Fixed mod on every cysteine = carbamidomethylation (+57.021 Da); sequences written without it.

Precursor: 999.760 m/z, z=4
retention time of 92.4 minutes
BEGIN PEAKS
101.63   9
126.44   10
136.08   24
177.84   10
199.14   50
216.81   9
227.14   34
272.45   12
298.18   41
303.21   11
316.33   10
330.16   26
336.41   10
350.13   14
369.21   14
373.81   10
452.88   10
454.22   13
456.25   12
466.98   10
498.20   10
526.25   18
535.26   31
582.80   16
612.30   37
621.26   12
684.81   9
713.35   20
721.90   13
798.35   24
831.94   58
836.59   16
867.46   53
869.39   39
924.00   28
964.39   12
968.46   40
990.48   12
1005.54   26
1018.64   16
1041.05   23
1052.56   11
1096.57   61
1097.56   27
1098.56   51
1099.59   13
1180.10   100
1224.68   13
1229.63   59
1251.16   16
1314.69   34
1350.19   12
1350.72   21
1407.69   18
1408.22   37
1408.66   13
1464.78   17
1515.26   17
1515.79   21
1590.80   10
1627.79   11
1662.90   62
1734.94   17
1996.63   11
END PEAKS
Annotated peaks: 454.22 (y4), 1096.57 (y10), 1224.68 (y11), 1662.90 (y15), 831.94 (y15^2+), 867.46 (y16^2+), 924.00 (y17^2+), 1005.54 (y18^2+), 1041.05 (y19^2+), 1098.56 (y20^2+), 1180.10 (y21^2+), 1229.63 (y22^2+), 1314.69 (y24^2+), 1350.19 (y25^2+), 227.14 (b2), 298.18 (b3), 369.21 (b4), 612.30 (b6), 869.39 (b9), 968.46 (b10), 1407.69 (b15-H2O), 1408.66 (b15-NH3), 199.14 (a2), 330.16 (internal-TLD), 350.13 (internal-YDA), 136.08 (Y immonium)
Rank 1: [Acetyl]-AIAANEADAVTLDAGLVYDAYLAPNNLKPVVAEFYGSK
Posterior probability: 99%
Runners-up: none
Monoisotopic mass: 3995.0204 Da
Bonds covered: 19 of 37
Observed mass: 3995.011 Da
Order taken from the database: A1-I2, N5-E6, A7-A9, T11-D13, G15-L16, P24-L27, P29-F34, Y35-K38

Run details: Derived from Homo sapiens. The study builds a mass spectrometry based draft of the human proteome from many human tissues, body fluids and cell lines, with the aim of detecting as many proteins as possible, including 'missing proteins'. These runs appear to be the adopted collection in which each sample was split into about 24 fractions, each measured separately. Proteolytic enzyme: trypsin. Fragmentation type: HCD.